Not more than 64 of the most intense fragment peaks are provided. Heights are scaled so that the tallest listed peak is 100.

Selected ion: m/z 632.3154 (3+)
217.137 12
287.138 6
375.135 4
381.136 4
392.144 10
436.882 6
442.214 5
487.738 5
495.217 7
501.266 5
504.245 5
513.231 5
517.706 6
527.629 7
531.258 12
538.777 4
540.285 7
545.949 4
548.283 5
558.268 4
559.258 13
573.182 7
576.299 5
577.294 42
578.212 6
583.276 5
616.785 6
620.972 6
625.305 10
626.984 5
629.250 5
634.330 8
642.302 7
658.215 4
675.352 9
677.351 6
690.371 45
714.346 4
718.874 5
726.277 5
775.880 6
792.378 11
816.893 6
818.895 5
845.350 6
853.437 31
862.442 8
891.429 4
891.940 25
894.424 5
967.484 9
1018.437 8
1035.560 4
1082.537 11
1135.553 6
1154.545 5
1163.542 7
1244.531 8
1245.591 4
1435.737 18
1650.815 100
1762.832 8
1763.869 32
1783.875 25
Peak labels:
y6: 576.299
y7: 677.351
y8: 792.378
y14: 1435.737
y16: 1650.815
y17 2+: 891.429
y16-H2O 2+: 816.893
y17-H2O: 1763.869
b4-H2O: 442.214
a2: 217.137
Ranking:
1. IMTNSSVEKIDTTGN(+0.98)GVK, probability 60%
2. another sequence or form, probability 40%

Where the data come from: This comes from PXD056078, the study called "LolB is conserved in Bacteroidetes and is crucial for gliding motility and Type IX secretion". The material is from Flavobacterium johnsoniae. The proteins underwent trypsin digestion. Note that the instrument was timsTOF Pro.